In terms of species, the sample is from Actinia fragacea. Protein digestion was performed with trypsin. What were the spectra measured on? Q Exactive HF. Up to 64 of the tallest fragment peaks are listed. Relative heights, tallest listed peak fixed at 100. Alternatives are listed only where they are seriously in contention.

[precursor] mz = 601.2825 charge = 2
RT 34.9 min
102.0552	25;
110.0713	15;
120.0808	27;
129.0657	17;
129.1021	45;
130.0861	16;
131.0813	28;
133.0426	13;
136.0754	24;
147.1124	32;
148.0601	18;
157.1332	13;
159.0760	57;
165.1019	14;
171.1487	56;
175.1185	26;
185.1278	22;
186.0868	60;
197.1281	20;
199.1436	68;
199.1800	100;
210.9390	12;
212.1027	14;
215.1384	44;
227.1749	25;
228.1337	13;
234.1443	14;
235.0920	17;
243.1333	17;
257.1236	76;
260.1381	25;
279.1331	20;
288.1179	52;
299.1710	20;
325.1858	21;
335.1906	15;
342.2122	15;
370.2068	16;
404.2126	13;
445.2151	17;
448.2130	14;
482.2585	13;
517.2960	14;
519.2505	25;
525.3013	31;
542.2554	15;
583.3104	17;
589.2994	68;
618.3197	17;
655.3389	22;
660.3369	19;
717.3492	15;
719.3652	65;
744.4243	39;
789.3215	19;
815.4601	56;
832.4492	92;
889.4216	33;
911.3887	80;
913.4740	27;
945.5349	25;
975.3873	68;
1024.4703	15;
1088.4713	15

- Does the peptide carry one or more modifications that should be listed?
  Yes, as follows: carbamidomethylation on C5 and oxidation on M6.

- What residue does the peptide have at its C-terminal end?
  K (lysine).

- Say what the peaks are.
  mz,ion
147.1124,y1 +K
234.1443,y2 +S
335.1906,y3 +T
482.2585,y4 +F
789.3215,y6 +C(+57.02)M(+15.99)
975.3873,y8 +GE
1088.4713,y9 +L
227.1749,b2 +IL
129.1021,y1-H2O
130.0861,y1-NH3
911.3887,y8-CH4SO
1024.4703,y9-CH4SO
199.1800,a2
102.0552,imm(E)
120.0808,imm(F)
133.0426,imm(C(cam))

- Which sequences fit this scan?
  1. ILGEC(+57.02)M(+15.99)FTSK - 0.99

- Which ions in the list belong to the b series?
  b2.

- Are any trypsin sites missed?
  No missed cleavages.

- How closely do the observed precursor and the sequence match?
  Calculated m/z: 601.2832; error: -1.2 ppm.